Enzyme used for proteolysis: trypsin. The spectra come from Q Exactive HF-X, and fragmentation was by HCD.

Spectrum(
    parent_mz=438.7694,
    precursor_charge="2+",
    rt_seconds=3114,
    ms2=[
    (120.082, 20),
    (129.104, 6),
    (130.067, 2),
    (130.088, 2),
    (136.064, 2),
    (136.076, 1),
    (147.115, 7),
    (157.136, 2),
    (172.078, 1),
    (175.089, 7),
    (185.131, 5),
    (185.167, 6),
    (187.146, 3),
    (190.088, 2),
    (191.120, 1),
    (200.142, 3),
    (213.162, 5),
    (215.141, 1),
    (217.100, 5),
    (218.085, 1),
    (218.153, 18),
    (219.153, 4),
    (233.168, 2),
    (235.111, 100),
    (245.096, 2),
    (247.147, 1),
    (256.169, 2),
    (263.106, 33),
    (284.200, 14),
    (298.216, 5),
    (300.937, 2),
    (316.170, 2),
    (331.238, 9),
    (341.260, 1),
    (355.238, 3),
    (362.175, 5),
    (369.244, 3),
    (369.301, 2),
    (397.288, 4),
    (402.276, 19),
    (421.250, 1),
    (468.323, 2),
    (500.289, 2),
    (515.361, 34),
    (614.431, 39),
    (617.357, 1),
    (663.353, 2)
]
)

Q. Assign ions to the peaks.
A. 147.115: y1; 218.153: y2; 331.238: y3; 402.276: y4; 515.361: y5; 614.431: y6; 263.106: b2; 362.175: b3; 129.104: y1-H2O; 130.088: y1-NH3; 200.142: y2-H2O; 245.096: b2-H2O; 235.111: a2; 157.136: IA-CO internal; 185.131: IA internal; 185.167: VI-CO internal; 213.162: VI internal; 219.153: FV-CO internal; 247.147: FV internal; 256.169: AIA internal; 284.200: VIA internal; 298.216: IAI internal; 397.288: VIAI internal; 120.082: F immonium

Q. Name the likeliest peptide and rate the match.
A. DFVIAIAK (0.99)

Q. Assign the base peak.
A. The peak at m/z 235.111 is the ion a2, which here means the first 2 residues (DF), charge 1+, minus CO.

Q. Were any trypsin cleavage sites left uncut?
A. None.

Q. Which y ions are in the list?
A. y1, y2, y3, y4, y5 and y6.

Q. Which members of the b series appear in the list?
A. b2 and b3.